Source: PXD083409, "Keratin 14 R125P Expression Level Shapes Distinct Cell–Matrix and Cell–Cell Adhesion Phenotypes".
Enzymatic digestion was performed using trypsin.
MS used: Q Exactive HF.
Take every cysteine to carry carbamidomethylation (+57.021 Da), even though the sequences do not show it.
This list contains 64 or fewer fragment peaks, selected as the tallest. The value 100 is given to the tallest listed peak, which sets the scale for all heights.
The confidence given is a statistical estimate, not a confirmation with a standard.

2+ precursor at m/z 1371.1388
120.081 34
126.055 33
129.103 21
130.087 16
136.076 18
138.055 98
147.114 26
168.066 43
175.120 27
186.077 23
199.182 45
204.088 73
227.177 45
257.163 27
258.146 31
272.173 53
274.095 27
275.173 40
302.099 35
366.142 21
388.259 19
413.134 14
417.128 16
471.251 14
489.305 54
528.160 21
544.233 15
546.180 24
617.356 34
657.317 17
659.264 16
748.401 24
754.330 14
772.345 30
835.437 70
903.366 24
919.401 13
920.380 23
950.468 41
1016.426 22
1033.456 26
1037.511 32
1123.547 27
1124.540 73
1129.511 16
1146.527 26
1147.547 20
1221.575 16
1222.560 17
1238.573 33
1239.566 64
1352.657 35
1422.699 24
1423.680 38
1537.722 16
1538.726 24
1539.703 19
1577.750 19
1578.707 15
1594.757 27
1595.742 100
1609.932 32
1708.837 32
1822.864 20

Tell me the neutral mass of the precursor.
2740.263 Da, which is the difference m/z − 1.00728 multiplied by 2.

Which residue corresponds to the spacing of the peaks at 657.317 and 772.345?
The gap comes to 115.028. The residue that fits is aspartate (D), residue mass 115.027.

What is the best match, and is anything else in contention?
LLEDGEDFNLGDALDSSN(deam)SMQTIQK
Estimated probability: 0.90

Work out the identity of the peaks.
y1 147.11
y2 275.17
y3 388.26
y4 489.31
y5 617.36
y6 748.40
y7 835.44
y8 950.47
y9 1037.51
y10 1124.54
y11 1239.57
y12 1352.66
y13 1423.68
y14 1538.73
y15 1595.74
y16 1708.84
y17 1822.86
b2 227.18
b4 471.25
b6 657.32
b7 772.35
b8 919.40
b9 1033.46
b10 1146.53
y1-H2O 129.10
y1-NH3 130.09
y2-H2O 257.16
y2-NH3 258.15
y11-H2O 1221.58
y11-NH3 1222.56
y15-H2O 1577.75
y15-NH3 1578.71
b7-H2O 754.33
b9-NH3 1016.43
b10-NH3 1129.51
a2 199.18
internal-EDG 302.10
internal-DGED 417.13
Imm-F 120.08

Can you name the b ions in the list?
b2, b4, b6, b7, b8, b9 and b10.

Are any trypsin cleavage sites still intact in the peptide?
No, none.

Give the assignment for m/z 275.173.
m/z 275.173 is labelled y2, which refers to the last 2 residues (QK), charge 1+.

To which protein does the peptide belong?
Keratin, type I cytoskeletal 18 (KRT18, P05783), residues 383 to 407.